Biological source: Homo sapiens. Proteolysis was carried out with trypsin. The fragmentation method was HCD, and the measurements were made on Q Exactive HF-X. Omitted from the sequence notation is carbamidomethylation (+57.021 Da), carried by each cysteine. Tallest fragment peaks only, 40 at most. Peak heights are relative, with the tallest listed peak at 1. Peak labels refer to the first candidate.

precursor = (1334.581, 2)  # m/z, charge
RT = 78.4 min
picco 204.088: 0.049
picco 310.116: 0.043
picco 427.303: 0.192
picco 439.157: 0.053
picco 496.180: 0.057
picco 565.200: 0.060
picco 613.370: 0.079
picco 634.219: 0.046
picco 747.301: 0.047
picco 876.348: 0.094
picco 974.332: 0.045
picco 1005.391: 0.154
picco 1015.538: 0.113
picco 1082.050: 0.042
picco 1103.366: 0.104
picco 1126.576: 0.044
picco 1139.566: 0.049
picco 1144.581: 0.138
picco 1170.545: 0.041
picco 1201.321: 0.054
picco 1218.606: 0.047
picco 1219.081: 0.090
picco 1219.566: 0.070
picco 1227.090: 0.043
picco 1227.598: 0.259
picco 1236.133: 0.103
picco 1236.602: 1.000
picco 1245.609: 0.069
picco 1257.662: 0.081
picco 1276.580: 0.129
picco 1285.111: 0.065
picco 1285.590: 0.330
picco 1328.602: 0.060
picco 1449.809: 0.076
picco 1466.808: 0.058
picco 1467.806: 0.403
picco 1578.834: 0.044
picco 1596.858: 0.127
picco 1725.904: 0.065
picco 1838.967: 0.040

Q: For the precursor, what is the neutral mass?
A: Multiplying (m/z − 1.00728) by 2 gives a neutral mass of 2667.147 Da.

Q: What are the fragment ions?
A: {"y3": 427.303, "y5": 613.370, "y9": 1015.538, "y10": 1144.581, "y11": 1257.662, "y13": 1467.806, "y14": 1596.858, "y15": 1725.904, "y16": 1838.967, "b3": 310.116, "b4": 439.157, "b5": 496.180, "b10": 1201.321, "y10-H2O": 1126.576, "y13-H2O": 1449.809, "y14-H2O": 1578.834, "b6-H3PO4": 565.200, "b9-H3PO4": 974.332, "b10-H3PO4": 1103.366, "prec-H3PO4²⁺": 1285.590}

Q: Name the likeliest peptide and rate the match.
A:
- GHDEGS[+79.9663]S[+79.9663]LEEPLIESSEVADNR[+6.0201]K[+4.0251] (99%)